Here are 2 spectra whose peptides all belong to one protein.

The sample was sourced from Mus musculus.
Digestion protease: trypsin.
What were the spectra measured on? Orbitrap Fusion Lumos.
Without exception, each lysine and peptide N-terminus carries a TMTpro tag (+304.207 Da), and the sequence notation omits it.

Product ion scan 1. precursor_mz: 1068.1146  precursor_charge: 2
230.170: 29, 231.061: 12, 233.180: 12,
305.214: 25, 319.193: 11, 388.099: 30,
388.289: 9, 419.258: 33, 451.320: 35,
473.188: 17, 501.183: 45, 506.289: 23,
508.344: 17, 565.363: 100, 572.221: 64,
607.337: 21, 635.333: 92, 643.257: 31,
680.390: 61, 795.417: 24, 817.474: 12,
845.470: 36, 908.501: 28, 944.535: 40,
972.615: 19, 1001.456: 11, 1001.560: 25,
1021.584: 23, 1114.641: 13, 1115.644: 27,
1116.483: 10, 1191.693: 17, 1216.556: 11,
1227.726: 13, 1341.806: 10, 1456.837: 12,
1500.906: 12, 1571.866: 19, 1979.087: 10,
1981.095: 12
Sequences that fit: {"NSEPLVGIILDN[Deamidated]GGK": "99%"}
Ions assigned: int(DN[Deamidated]) 231.061, tag ion 305.214, b1 419.258, y1 451.320, b2 506.289, y2 508.344, y3 565.363, a3 607.337, b3 635.333, y4 680.390, y5 795.417, a5 817.474, b5 845.470, y6 908.501, b6 944.535, b7 1001.560, y7 1021.584, b8 1114.641, y9 1191.693, b9 1227.726, y12 1500.906

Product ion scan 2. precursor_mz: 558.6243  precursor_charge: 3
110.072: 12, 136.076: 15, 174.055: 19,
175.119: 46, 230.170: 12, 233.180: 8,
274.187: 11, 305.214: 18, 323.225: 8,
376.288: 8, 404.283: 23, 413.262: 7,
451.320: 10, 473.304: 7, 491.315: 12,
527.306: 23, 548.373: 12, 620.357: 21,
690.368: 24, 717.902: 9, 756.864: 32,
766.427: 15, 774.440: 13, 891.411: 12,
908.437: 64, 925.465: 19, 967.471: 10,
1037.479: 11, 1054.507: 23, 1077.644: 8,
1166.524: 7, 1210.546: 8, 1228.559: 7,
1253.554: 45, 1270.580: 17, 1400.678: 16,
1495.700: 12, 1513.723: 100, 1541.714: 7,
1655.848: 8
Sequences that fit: {"VSEEW[Dioxidation]YNRVR": "90%"}
Ions assigned: immonium Y 136.076, y1 175.119, y2 274.187, tag ion 305.214, a1 376.288, b1 404.283, y3-NH3 413.262, b2-H2O 473.304, b2 491.315, y4-NH3 527.306, b3 620.357, y5-NH3 690.368, y6-NH3 908.437, y6 925.465, b5 967.471, y7-NH3 1037.479, y7 1054.507, y8-NH3 1166.524, y9-NH3 1253.554, y9 1270.580, b8 1400.678

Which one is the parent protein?
Collagen alpha-1(XIV) chain (Col14a1, Q80X19).